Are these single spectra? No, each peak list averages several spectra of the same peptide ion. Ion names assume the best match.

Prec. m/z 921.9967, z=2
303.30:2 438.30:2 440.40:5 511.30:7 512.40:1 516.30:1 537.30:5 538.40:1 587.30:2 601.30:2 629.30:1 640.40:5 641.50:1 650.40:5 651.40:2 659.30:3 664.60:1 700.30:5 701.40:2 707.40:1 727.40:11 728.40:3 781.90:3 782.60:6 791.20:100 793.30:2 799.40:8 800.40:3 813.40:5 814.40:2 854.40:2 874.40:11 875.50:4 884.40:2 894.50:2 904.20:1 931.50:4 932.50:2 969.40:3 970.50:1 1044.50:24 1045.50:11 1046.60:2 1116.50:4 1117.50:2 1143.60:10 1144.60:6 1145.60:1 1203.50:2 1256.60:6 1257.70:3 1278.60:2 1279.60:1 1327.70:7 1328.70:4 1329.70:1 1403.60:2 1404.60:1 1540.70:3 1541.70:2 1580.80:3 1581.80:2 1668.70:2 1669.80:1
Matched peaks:
* 303.30 = y2 +QR
* 440.40 = y3 +H
* 511.30 = y4 +A
* 640.40 = y5 +E
* 727.40 = y6 +S
* 874.40 = y7 +F
* 931.50 = y8 +G
* 1044.50 = y9 +L
* 1143.60 = y10 +V
* 1256.60 = y11 +L
* 1327.70 = y12 +A
* 1580.80 = y15 +PGV
* 791.20 = y15^2
* 700.30 = b7
* 799.40 = b8 +V
* 969.40 = b10 +LG
* 1116.50 = b11 +F
* 1403.60 = b14 +SEA
* 1540.70 = b15 +H
* 512.40 = y4+i
* 641.50 = y5+i
* 701.40 = b7+i
* 728.40 = y6+i
* 800.40 = b8+i
* 875.50 = y7+i
* 932.50 = y8+i
* 970.50 = b10+i
* 1045.50 = y9+i
* 1117.50 = b11+i
* 1144.60 = y10+i
* 1257.70 = y11+i
* 1328.70 = y12+i
* 1404.60 = b14+i
* 1541.70 = b15+i
* 1581.80 = y15+i
Ranked matches:
- YVPGVALVLGFSEAHQR (confidence 99%)
Formula: C85H131N23O23; Cleavages seen: 12 of 16; Species: Gallus gallus; Residues the ladder does not order: Y1-V2, P3-V5, Q16-R17

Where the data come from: The sample derives from Gallus gallus. Dissociation method: CID. Low-resolution MS/MS; allow 0.5 m/z on fragment masses.